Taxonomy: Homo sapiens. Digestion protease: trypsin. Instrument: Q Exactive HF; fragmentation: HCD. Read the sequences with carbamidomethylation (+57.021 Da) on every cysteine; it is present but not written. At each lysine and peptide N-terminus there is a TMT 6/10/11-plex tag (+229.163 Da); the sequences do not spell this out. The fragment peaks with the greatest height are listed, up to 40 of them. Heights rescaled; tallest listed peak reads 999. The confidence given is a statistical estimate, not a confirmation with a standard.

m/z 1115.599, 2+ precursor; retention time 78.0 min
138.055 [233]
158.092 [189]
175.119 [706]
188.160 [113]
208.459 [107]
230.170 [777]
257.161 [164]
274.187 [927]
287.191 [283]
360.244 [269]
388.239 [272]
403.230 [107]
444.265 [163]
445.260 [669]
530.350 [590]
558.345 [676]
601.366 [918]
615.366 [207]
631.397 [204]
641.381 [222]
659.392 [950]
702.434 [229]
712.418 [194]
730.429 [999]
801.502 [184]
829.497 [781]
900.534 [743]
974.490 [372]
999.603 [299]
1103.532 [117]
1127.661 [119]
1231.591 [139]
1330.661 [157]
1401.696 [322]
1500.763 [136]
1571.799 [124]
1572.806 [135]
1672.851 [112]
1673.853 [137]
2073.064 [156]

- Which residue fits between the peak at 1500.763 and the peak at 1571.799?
  The distance between the peaks is 71.036, which fits the residue mass of alanine (A), 71.037.

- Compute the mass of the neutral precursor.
  2229.183 Da [(m/z − 1.00728) × 2].

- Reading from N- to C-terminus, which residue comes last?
  R, that is, arginine.

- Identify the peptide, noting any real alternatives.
  GTGLTAVAVQEGNSDVVEVR
Estimated confidence: 0.99

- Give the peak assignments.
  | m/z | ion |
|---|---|
| 158.09 | y1-NH3 |
| 175.12 | y1 |
| 230.17 | cleaved tag |
| 257.16 | y2-NH3 |
| 274.19 | y2 |
| 287.19 | b1 |
| 360.24 | a2 |
| 388.24 | b2 |
| 403.23 | y3 |
| 445.26 | b3 |
| 530.35 | a4 |
| 558.35 | b4 |
| 601.37 | y5 |
| 631.40 | a5 |
| 641.38 | b5-H2O |
| 659.39 | b5 |
| 702.43 | a6 |
| 712.42 | b6-H2O |
| 730.43 | b6 |
| 801.50 | a7 |
| 829.50 | b7 |
| 900.53 | b8 |
| 974.49 | y9 |
| 999.60 | b9 |
| 1103.53 | y10 |
| 1127.66 | b10 |
| 1231.59 | y11 |
| 1330.66 | y12 |
| 1401.70 | y13 |
| 1500.76 | y14 |
| 1571.80 | y15 |
| 1572.81 | y15 M+1 |
| 1672.85 | y16 |
| 1673.85 | y16 M+1 |

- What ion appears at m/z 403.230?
  The peak at m/z 403.230 is y3: the last 3 residues (EVR), charge 1+.

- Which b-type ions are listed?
  b1, b2, b3, b4, b5, b6, b7, b8, b9 and b10.